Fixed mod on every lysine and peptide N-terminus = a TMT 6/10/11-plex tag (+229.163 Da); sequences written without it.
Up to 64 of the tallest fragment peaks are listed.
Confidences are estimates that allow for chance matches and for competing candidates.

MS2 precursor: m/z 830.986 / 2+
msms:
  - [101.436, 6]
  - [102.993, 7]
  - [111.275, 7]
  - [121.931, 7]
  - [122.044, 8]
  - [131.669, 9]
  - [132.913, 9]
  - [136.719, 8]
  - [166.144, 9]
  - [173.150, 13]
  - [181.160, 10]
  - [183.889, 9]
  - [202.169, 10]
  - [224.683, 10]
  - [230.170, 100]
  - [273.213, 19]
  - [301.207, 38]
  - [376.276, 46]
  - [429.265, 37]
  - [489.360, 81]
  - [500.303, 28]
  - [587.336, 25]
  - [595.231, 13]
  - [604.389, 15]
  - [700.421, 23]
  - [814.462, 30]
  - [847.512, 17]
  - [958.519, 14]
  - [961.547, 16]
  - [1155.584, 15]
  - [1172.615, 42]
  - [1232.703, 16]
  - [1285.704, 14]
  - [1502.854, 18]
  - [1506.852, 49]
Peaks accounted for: 376.276 [y1] | 489.360 [y2] | 604.389 [y3] | 847.512 [y6] | 961.547 [y7] | 1232.703 [y10] | 301.207 [b1] | 429.265 [b2] | 500.303 [b3] | 587.336 [b4] | 700.421 [b5] | 814.462 [b6] | 958.519 [b8] | 1172.615 [b10] | 1285.704 [b11] | 1155.584 [b10-NH3] | 273.213 [a1] | 230.170 [intact tag]
Peptide call: AQASLNSGVDLK
How sure: very high, 99%
Modifications: only the fixed ones
Molecular formula: C66[13C]8H127N17[15N]2O23
Calculated mass: 1659.9561 Da
Matched intensity: 74%
Backbone bonds with an ion: 10 of 11
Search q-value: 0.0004
Species: Canis lupus
Observed mass: 1659.957 Da
Residues the ladder does not order: S7-G8

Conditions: Source species: Canis lupus familiaris. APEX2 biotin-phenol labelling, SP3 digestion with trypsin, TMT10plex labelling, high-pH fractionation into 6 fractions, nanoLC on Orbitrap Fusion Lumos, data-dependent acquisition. Conditions of this sample: strain: MDCK-II. The proteins had been digested by trypsin. Mass spectrometer used: Orbitrap Fusion Lumos.